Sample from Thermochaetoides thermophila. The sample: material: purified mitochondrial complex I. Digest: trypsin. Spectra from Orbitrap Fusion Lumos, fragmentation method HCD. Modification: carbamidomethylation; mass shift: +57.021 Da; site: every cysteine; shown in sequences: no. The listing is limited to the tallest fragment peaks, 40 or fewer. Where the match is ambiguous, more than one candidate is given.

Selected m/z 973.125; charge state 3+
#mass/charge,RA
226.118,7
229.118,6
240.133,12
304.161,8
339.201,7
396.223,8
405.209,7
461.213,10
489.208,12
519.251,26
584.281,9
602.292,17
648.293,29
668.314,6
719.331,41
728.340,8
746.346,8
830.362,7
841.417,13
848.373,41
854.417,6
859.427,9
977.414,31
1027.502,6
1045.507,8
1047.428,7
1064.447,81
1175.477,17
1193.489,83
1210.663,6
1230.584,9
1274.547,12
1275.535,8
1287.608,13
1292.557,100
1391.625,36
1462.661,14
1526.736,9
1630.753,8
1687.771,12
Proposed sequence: ASSGWLGSLWGQGPAAVVESEEAENTER
Probability correct: 99%
Molecular formula: C125H189N35O46; Calculated monoisotopic mass: 2916.3526 Da; Explained intensity: 96%; Backbone bonds with an ion: 19 of 27; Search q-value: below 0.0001; Measured neutral mass: 2916.353 Da
Interpreted peaks: 304.16 y2, 405.21 y3, 519.25 y4, 648.29 y5, 719.33 y6, 848.37 y7, 977.41 y8, 1064.45 y9, 1193.49 y10, 1292.56 y11, 1391.63 y12, 1462.66 y13, 1630.75 y15, 1687.77 y16, 489.21 b5, 602.29 b6, 746.35 b8, 859.43 b9, 1045.51 b10, 1230.58 b12, 1287.61 b13, 1526.74 b16, 830.36 y7-H2O, 1047.43 y9-NH3, 1175.48 y10-H2O, 1274.55 y11-H2O, 1275.54 y11-NH3, 584.28 b6-H2O, 728.34 b8-H2O, 841.42 b9-H2O, 1027.50 b10-H2O, 461.21 a5, 226.12 internal GPA, 229.12 internal VE, 240.13 internal PAA, 339.20 internal PAAV